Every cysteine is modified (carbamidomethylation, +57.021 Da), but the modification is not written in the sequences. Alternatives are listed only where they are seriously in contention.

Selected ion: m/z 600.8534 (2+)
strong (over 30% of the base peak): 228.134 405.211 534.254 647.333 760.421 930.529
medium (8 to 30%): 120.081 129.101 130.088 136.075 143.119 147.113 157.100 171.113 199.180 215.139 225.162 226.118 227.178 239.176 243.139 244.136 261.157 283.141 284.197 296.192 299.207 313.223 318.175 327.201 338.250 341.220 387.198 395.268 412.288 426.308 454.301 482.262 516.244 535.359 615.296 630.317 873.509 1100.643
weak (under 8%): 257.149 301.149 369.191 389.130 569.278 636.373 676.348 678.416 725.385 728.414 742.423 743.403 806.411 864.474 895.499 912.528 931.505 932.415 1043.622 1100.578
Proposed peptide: VGLGILIESGNK at M+1
Confidence: good
Alternatives: none found
Mods: none
Matched intensity: 72%
Precursor neutral mass: 1199.692 Da (M+1 peak)
Identified fragments:
147.113 → y1
261.157 → y2
318.175 → y3
405.211 → y4
534.254 → y5
647.333 → y6
760.421 → y7
873.509 → y8
930.529 → y9
1043.622 → y10
1100.643 → y11
157.100 → b2
327.201 → b4
130.088 → y1-NH3
301.149 → y3-NH3
387.198 → y4-H2O
516.244 → y5-H2O
630.317 → y6-NH3
742.423 → y7-H2O
743.403 → y7-NH3
912.528 → y9-H2O
535.359 → b6-H2O
129.101 → a2
299.207 → a4
143.119 → int. GL-CO
171.113 → int. GL
199.180 → int. IL-CO
227.178 → int. IL
228.134 → int. GLG
284.197 → int. LGI
341.220 → int. GLGI

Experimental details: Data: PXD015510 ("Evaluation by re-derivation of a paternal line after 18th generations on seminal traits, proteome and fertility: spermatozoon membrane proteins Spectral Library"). The sample was taken from Oryctolagus cuniculus cuniculus. Conditions of this sample: strain: paternal line R; material: spermatozoa. Digestion of the proteins employed trypsin. The experiment used TripleTOF 5600 as its mass spectrometer.